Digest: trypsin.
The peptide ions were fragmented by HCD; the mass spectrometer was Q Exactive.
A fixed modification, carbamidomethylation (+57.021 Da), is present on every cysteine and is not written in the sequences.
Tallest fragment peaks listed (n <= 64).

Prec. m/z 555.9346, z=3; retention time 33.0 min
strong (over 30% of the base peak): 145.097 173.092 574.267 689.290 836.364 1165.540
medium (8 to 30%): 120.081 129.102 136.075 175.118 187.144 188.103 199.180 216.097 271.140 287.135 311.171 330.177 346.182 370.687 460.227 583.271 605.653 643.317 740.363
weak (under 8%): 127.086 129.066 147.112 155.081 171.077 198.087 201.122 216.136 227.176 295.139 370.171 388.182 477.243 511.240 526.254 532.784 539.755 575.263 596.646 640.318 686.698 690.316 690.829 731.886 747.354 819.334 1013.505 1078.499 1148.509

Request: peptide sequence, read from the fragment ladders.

Precursor (3+) at m/z 555.9346: neutral mass 1664.782 Da.

y-ion ladder, read starting at the C-terminus, from H2O plus a proton (19.018):
y1 175.118: +156.100 = R
y3 346.182: +171.064 = a mass that would fit G + N
y4 460.227: +114.045 = N
y5 574.267: +114.040 = N
y6 689.290: +115.023 = D
y7 836.364: +147.074 = F
y 1078.499: +242.135 = a mass that would fit E + L/I, or K + N
y 1165.540: +87.041 = S
Subtract the last y ion from the whole peptide (MH+): 500.25 = a gap, not read here

b series read N-terminus first; origin at a proton (1.007):
b2 173.092: +172.085 = a mass that would fit A + T
b3 287.135: +114.043 = N
b4 388.182: +101.047 = T

The complement of y 1165.540 lies 113.07 from b 388.182: L/I

Putting the steps together: {172.085}NTLS{242.135}FDNN{171.064}R. This is not a full sequence. L = Leu or Ile.

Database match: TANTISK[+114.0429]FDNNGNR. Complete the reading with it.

TA weighs 172.085, for the gap of 172.085.
K[+114.0429] weighs 242.138, for the gap of 242.135.
GN weighs 171.064, for the gap of 171.064.
The peptide's calculated mass is 1664.787 Da.

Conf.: 0.99
Peak identities: 145.097 -> a2, 836.364 -> y7, 173.092 -> b2, 1165.540 -> y9, 574.267 -> y5, 689.290 -> y6, 583.271 -> y9^2+, 216.097 -> int NT, 346.182 -> y3, 460.227 -> y4, 120.081 -> F immonium, 175.118 -> y1, 188.103 -> int NT-CO, 330.177 -> int SK[+114.0429], 287.135 -> b3, 198.087 -> int NT-H2O, 539.755 -> y8^2+, 155.081 -> b2-H2O, 370.171 -> b4-H2O, 477.243 -> int SK[+114.0429]F, 1078.499 -> y8, 819.334 -> y7-NH3, 1148.509 -> y9-NH3, 388.182 -> b4, 747.354 -> y12^2+, 201.122 -> int IS